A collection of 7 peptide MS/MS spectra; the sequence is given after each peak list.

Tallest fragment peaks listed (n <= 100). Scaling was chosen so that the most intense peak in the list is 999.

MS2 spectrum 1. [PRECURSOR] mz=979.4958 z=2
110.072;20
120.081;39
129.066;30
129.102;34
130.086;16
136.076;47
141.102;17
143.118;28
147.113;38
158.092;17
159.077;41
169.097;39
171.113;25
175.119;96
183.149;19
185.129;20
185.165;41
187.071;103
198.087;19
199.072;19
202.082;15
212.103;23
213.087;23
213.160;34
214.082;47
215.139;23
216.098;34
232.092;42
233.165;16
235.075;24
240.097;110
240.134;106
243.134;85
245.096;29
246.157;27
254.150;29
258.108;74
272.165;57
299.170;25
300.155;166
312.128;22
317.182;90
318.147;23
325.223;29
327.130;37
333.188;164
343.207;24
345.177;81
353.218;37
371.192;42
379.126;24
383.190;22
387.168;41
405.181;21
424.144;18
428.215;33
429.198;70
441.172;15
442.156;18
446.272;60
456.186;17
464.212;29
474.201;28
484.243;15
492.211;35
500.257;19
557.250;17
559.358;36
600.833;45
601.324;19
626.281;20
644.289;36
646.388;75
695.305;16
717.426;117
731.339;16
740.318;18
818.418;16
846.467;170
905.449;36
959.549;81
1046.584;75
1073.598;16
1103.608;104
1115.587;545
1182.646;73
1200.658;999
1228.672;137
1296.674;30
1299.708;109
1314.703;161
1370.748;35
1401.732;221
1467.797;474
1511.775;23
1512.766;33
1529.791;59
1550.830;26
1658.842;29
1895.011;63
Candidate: DAIEQSNPGSIEASLISAR, very strong
Elemental formula: C81H136N24O32; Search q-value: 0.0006; Residues the ladder does not order: D1-A2
Peaks accounted for:
m/z 158.092: y1-NH3
m/z 159.077: a2
m/z 175.119: y1
m/z 185.129: int AI
m/z 187.071: b2
m/z 198.087: int QS-H2O
m/z 202.082: int SN
m/z 212.103: int NP
m/z 215.139: int IE-CO
m/z 216.098: int QS
m/z 240.097: int EQ-H2O
m/z 243.134: int IE
m/z 246.157: y2
m/z 258.108: int EQ
m/z 300.155: b3
m/z 333.188: y3
m/z 371.192: int IEQ
m/z 429.198: b4
m/z 446.272: y4
m/z 484.243: int PGSIE
m/z 559.358: y5
m/z 600.833: y12++
m/z 626.281: b6-H2O
m/z 644.289: b6
m/z 646.388: y6
m/z 717.426: y7
m/z 740.318: b7-H2O
m/z 846.467: y8
m/z 959.549: y9
m/z 1046.584: y10
m/z 1103.608: y11
m/z 1182.646: y12-H2O
m/z 1200.658: y12
m/z 1314.703: y13
m/z 1401.732: y14
m/z 1511.775: y15-H2O
m/z 1512.766: y15-NH3
m/z 1529.791: y15
m/z 1658.842: y16

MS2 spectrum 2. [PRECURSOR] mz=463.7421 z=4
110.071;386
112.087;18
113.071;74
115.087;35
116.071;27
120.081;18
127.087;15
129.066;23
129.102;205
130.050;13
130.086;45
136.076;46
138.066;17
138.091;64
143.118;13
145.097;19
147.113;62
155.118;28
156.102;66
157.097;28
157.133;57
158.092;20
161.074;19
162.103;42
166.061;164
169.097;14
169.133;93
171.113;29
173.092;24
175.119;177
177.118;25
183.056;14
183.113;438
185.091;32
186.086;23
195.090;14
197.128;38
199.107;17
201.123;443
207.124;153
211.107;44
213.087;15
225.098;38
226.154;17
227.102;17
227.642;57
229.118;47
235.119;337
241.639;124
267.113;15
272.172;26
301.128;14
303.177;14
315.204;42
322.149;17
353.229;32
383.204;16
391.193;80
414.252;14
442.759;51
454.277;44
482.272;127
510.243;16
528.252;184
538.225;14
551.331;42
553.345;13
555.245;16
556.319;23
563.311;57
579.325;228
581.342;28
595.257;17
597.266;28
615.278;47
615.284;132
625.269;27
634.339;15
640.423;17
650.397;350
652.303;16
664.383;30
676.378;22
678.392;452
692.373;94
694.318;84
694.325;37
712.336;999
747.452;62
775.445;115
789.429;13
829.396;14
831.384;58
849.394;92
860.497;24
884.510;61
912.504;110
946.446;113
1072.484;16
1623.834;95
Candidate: EVPVREPVPHPSHSER, very strong
Elemental formula: C80H126N26O25; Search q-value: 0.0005; Residues the ladder does not order: E1-V2, P3-R5, E6-V8, S14-E15
Peaks accounted for:
m/z 110.071: imm H
m/z 112.087: imm R-NH3
m/z 158.092: y1-NH3
m/z 175.119: y1
m/z 201.123: a2
m/z 211.107: b2-H2O
m/z 229.118: b2
m/z 322.149: int HPS
m/z 353.229: int PVR
m/z 383.204: int REP
m/z 391.193: y3
m/z 482.272: int PVRE
m/z 510.243: y4-H2O
m/z 528.252: y4
m/z 538.225: int PSHSE
m/z 553.345: a5
m/z 579.325: int PVREP
m/z 581.342: b5
m/z 615.284: y5
m/z 678.392: int PVREPV
m/z 692.373: b6-H2O
m/z 694.325: y6-H2O
m/z 712.336: y6
m/z 789.429: b7-H2O
m/z 831.384: y7-H2O
m/z 849.394: y7
m/z 946.446: y8
m/z 1623.834: y14

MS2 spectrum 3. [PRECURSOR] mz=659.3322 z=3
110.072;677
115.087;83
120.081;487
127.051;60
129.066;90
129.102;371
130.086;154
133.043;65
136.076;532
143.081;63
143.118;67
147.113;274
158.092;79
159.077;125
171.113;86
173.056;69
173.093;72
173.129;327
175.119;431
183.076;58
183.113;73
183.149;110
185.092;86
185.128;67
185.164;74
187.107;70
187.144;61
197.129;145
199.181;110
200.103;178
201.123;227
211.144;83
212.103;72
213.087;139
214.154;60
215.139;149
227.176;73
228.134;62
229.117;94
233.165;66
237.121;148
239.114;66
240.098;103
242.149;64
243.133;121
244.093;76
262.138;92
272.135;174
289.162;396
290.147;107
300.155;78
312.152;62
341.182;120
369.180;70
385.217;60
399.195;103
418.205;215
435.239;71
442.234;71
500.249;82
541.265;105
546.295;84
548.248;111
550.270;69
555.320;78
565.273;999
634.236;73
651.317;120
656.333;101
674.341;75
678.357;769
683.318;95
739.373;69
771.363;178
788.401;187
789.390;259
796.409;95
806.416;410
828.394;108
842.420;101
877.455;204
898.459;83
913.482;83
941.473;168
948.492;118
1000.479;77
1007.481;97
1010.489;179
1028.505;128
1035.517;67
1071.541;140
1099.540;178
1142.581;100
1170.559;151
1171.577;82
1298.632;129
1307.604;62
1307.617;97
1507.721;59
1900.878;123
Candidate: GDVDLRDGLSAAQIFENR, very strong
Elemental formula: C83H134N26O30; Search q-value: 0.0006; Protein match: Inosine-5'-monophosphate dehydrogenase (LOC118263464, A0A2H1UZU7); Residues the ladder does not order: G1-D2, V3-R6
Peaks accounted for:
m/z 115.087: int AA-CO
m/z 120.081: imm F
m/z 143.081: int AA
m/z 143.118: int GL-CO
m/z 158.092: y1-NH3
m/z 159.077: int SA
m/z 171.113: int GL
m/z 173.056: b2
m/z 173.129: int LS-CO
m/z 175.119: y1
m/z 183.113: int LS-H2O
m/z 200.103: int AQ
m/z 201.123: int LS
m/z 214.154: int QI-CO
m/z 229.117: int DL
m/z 242.149: int QI
m/z 244.093: int EN
m/z 272.135: y2-NH3
m/z 289.162: y2
m/z 385.217: int DLR
m/z 418.205: y3
m/z 500.249: int DLRD
m/z 541.265: b11-H2O++
m/z 548.248: y4-NH3
m/z 550.270: b11++
m/z 565.273: y4
m/z 656.333: b6
m/z 678.357: y5
m/z 771.363: b7
m/z 788.401: y6-H2O
m/z 789.390: y6-NH3
m/z 806.416: y6
m/z 828.394: b8
m/z 877.455: y7
m/z 941.473: b9
m/z 948.492: y8
m/z 1010.489: b10-H2O
m/z 1028.505: b10
m/z 1035.517: y9
m/z 1071.541: a11
m/z 1099.540: b11
m/z 1298.632: b13

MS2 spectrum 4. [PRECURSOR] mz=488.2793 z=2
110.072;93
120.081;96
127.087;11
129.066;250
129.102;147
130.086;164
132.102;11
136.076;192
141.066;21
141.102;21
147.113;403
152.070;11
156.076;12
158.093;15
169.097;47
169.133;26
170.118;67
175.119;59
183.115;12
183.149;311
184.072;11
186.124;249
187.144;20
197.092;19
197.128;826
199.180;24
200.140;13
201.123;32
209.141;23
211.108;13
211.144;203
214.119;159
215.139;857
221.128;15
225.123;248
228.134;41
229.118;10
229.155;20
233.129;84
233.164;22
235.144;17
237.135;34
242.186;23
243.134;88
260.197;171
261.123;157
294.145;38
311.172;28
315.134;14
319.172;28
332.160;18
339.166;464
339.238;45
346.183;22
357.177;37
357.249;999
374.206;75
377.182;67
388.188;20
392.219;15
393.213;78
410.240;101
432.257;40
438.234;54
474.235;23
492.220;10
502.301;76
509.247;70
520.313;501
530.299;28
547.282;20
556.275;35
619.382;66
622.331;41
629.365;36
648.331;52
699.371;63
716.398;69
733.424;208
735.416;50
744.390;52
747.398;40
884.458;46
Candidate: EINVYPIK, very strong
Elemental formula: C46H74N10O13; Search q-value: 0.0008; Residues the ladder does not order: E1-I2
Peaks accounted for:
m/z 129.102: y1-H2O
m/z 130.086: y1-NH3
m/z 136.076: imm Y
m/z 147.113: y1
m/z 183.149: int PI-CO
m/z 186.124: int NV-CO
m/z 200.140: int IN-CO
m/z 211.144: int PI
m/z 214.119: int NV
m/z 215.139: a2
m/z 225.123: b2-H2O
m/z 228.134: int IN
m/z 233.129: int YP-CO
m/z 242.186: y2-H2O
m/z 243.134: b2
m/z 260.197: y2
m/z 261.123: int YP
m/z 339.166: b3-H2O
m/z 339.238: y3-H2O
m/z 357.177: b3
m/z 357.249: y3
m/z 374.206: int YPI
m/z 377.182: int NVY
m/z 438.234: b4-H2O
m/z 474.235: int NVYP
m/z 502.301: y4-H2O
m/z 520.313: y4
m/z 619.382: y5
m/z 716.398: y6-NH3
m/z 733.424: y6

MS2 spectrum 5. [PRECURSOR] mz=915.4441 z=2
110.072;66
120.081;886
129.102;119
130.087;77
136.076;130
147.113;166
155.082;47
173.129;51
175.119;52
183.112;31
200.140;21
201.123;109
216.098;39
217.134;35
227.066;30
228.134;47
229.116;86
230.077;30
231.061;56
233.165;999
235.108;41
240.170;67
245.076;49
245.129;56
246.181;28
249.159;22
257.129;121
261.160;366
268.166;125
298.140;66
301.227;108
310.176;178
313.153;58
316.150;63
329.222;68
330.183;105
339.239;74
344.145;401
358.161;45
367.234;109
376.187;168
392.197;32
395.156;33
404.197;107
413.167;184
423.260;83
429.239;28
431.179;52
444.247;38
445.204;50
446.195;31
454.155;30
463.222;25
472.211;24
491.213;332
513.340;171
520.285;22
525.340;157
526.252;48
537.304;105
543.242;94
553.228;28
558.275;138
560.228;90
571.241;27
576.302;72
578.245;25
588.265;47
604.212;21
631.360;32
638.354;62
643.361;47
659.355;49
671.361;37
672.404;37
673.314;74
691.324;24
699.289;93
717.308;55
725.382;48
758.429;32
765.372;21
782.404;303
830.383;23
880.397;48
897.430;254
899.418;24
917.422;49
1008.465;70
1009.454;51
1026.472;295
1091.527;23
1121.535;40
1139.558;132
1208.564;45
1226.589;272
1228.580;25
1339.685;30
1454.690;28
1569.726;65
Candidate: FIDDLSIEDGSTNLYK, very strong
Elemental formula: C81H124N18O30; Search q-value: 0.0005; Protein match: Uncharacterized protein LOC118274608 (LOC118274608, A0A9R0EPW5); Residues the ladder does not order: F1-I2
Peaks accounted for:
m/z 120.081: imm F
m/z 129.102: y1-H2O
m/z 130.087: y1-NH3
m/z 136.076: imm Y
m/z 147.113: y1
m/z 173.129: int LS-CO
m/z 183.112: int LS-H2O
m/z 200.140: int NL-CO
m/z 201.123: int LS
m/z 216.098: int TN
m/z 227.066: int ED-H2O
m/z 228.134: int NL
m/z 229.116: int ID
m/z 231.061: int DD
m/z 233.165: a2
m/z 245.076: int ED
m/z 261.160: b2
m/z 298.140: int DLS-H2O
m/z 310.176: y2
m/z 316.150: int DLS
m/z 344.145: int IDD
m/z 358.161: int IED
m/z 376.187: b3
m/z 423.260: y3
m/z 431.179: int DDLS
m/z 463.222: a4
m/z 491.213: b4
m/z 537.304: y4
m/z 638.354: y5
m/z 673.314: b6-H2O
m/z 691.324: b6
m/z 725.382: y6
m/z 765.372: y7-NH3
m/z 782.404: y7
m/z 880.397: y8-NH3
m/z 897.430: y8
m/z 1008.465: y9-H2O
m/z 1009.454: y9-NH3
m/z 1026.472: y9
m/z 1139.558: y10
m/z 1226.589: y11
m/z 1339.685: y12
m/z 1454.690: y13
m/z 1569.726: y14

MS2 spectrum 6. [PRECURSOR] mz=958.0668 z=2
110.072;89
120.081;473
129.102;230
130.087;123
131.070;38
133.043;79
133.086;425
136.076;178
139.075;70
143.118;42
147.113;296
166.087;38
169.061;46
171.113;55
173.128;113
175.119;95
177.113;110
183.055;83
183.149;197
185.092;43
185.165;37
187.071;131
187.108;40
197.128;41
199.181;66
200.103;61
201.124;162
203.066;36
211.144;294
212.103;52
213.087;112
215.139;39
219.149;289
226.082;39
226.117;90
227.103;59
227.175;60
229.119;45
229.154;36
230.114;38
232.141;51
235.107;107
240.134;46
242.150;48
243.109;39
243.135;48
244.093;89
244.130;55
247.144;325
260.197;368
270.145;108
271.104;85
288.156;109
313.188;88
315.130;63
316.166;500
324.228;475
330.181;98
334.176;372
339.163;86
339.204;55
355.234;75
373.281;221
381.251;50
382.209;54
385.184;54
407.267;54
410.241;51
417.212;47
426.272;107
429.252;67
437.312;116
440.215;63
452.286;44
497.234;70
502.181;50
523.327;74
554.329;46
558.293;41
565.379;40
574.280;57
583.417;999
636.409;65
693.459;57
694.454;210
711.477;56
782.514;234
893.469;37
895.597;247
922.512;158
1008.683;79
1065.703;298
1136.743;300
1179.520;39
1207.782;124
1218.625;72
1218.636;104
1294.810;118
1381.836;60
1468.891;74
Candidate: VFSLSSSAAGLLAQPIIIK, very strong
Elemental formula: C89H151N21O25; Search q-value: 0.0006; Residues the ladder does not order: V1-F2, L4-S5, P15-I16
Peaks accounted for:
m/z 120.081: imm F
m/z 129.102: y1-H2O
m/z 130.087: y1-NH3
m/z 143.118: int GL-CO
m/z 147.113: y1
m/z 171.113: int GL
m/z 173.128: int SL-CO
m/z 183.149: int PI-CO
m/z 199.181: int LL-CO
m/z 200.103: int AQ
m/z 201.124: int SL
m/z 211.144: int PI
m/z 212.103: int SAA-H2O
m/z 219.149: a2
m/z 226.117: int QP
m/z 227.175: int LL
m/z 230.114: int SAA
m/z 235.107: int FS
m/z 242.150: int AGL
m/z 247.144: b2
m/z 260.197: y2
m/z 270.145: int SLS-H2O
m/z 288.156: int SLS
m/z 313.188: int LAQ
m/z 316.166: b3-H2O
m/z 324.228: int PII
m/z 334.176: b3
m/z 339.204: int QPI
m/z 355.234: int AGLL
m/z 373.281: y3
m/z 410.241: int LAQP
m/z 426.272: int LLAQ
m/z 429.252: b4-H2O
m/z 437.312: int PIII
m/z 452.286: int QPII
m/z 583.417: y5
m/z 694.454: y6-NH3
m/z 711.477: y6
m/z 782.514: y7
m/z 895.597: y8
m/z 1008.683: y9
m/z 1065.703: y10
m/z 1136.743: y11
m/z 1207.782: y12
m/z 1294.810: y13
m/z 1381.836: y14

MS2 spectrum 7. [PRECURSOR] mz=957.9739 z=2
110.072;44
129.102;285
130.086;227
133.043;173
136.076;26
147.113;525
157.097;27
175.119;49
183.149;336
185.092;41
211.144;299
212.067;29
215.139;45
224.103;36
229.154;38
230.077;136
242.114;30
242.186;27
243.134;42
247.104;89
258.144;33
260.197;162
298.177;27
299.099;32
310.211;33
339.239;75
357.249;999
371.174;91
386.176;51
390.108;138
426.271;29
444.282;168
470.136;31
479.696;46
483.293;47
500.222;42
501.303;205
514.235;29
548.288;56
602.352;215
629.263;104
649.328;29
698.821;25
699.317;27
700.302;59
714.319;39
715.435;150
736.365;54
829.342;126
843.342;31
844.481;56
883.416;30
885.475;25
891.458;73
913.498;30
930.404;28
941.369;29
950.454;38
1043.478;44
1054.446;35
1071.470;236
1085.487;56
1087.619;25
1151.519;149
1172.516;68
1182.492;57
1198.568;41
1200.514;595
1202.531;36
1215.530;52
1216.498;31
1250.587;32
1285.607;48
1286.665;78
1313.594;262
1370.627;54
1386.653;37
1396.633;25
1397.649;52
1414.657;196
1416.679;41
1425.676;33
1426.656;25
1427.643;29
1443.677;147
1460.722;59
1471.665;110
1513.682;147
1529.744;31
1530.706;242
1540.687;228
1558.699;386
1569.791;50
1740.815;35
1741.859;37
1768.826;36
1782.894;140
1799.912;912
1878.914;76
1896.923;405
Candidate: DNRNEAEELELTGSPLK, very strong
Elemental formula: C79H131N23O32; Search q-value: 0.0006; Residues the ladder does not order: none
Peaks accounted for:
m/z 129.102: y1-H2O
m/z 130.086: y1-NH3
m/z 147.113: y1
m/z 157.097: int SP-CO
m/z 183.149: int PL-CO
m/z 185.092: int SP
m/z 211.144: int PL
m/z 212.067: b2-H2O
m/z 215.139: int LT
m/z 224.103: int GSP-H2O
m/z 230.077: b2
m/z 242.114: int GSP
m/z 242.186: y2-H2O
m/z 243.134: int EL
m/z 260.197: y2
m/z 298.177: int SPL
m/z 339.239: y3-H2O
m/z 357.249: y3
m/z 386.176: b3
m/z 426.271: y4-H2O
m/z 444.282: y4
m/z 479.696: b8++
m/z 483.293: y5-H2O
m/z 500.222: b4
m/z 501.303: y5
m/z 514.235: int NRNE
m/z 602.352: y6
m/z 629.263: b5
m/z 698.821: b12-H2O++
m/z 699.317: b12-NH3++
m/z 700.302: b6
m/z 715.435: y7
m/z 829.342: b7
m/z 844.481: y8
m/z 891.458: y16-H2O++
m/z 1043.478: a9
m/z 1054.446: b9-NH3
m/z 1071.470: b9
m/z 1172.516: a10
m/z 1182.492: b10-H2O
m/z 1200.514: b10
m/z 1285.607: a11
m/z 1313.594: b11
m/z 1386.653: a12
m/z 1396.633: b12-H2O
m/z 1414.657: b12
m/z 1443.677: a13
m/z 1471.665: b13
m/z 1530.706: a14
m/z 1540.687: b14-H2O
m/z 1558.699: b14
m/z 1768.826: b16
m/z 1782.894: y16-NH3
m/z 1799.912: y16

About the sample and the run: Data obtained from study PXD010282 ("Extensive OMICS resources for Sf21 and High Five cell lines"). Organisms in this study: Spodoptera frugiperda and Trichoplusia ni. Enzymatic digestion was performed using trypsin. The peak lists were processed by MaxQuant, which moves fragments of known charge to their 1+ m/z.